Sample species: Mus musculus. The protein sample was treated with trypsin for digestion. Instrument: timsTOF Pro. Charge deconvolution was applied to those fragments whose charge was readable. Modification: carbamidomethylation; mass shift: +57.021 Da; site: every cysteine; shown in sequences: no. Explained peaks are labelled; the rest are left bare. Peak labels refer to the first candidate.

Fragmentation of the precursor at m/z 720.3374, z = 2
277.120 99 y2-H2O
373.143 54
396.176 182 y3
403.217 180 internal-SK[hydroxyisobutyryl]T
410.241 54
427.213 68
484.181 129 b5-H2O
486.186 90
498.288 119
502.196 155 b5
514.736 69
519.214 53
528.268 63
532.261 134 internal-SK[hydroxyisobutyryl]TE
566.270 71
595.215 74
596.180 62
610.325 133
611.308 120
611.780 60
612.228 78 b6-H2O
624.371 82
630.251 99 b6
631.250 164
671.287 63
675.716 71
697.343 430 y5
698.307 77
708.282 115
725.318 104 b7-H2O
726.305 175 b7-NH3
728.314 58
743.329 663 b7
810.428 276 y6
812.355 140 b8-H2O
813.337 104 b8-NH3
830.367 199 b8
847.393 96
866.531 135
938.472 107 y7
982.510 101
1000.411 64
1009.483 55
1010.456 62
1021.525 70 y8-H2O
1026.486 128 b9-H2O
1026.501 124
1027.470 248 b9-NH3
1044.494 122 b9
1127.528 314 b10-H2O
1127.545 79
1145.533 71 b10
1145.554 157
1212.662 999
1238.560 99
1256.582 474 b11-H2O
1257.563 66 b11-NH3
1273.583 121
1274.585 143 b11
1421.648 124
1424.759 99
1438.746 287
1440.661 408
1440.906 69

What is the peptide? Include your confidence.
DGNNTQLSK[hydroxyisobutyryl]TEF (90%)

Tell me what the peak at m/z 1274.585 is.
The peak at m/z 1274.585 is the ion b11, which here means the first 11 residues (DGNNTQLSKTE), charge 1+.

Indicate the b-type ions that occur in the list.
b5, b6, b7, b8, b9, b10 and b11.

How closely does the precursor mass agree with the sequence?
Calculated m/z: 720.3361; error: +1.8 ppm.